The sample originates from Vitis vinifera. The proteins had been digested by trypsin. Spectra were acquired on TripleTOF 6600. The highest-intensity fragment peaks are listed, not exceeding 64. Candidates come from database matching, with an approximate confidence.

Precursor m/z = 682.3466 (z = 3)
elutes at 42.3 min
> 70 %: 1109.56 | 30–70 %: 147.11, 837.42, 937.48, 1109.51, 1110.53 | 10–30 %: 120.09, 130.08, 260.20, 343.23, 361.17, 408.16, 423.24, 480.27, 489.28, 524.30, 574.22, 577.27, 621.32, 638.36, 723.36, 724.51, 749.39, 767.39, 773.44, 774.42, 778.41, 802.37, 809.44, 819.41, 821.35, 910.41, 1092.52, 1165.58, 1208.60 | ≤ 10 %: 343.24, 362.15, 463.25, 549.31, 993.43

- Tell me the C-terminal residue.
  It is lysine (K).

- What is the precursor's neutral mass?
  2044.018 Da, from (m/z − 1.00728) × 3.

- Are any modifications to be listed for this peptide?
  Yes, the peptide has oxidation on M4 and oxidation on M6.

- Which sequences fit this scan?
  {"SKTM[Oxidation]LM[Oxidation]LVGDGLENTYIK": "99%"}

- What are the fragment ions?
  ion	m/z
y1-NH3	130.08
y1	147.11
y2	260.20
M[Oxidation]LM[Oxidation] internal	408.16
y4	524.30
y5-NH3	621.32
y5	638.36
y6-H2O	749.39
y6	767.39
a7	809.44
b7-H2O	819.41
b7	837.42
y8	937.48
y10-NH3	1092.52
y10	1109.56
b11	1165.58
y11	1208.60

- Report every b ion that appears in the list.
  b7 and b11.

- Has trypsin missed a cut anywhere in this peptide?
  After K2; 1 in total.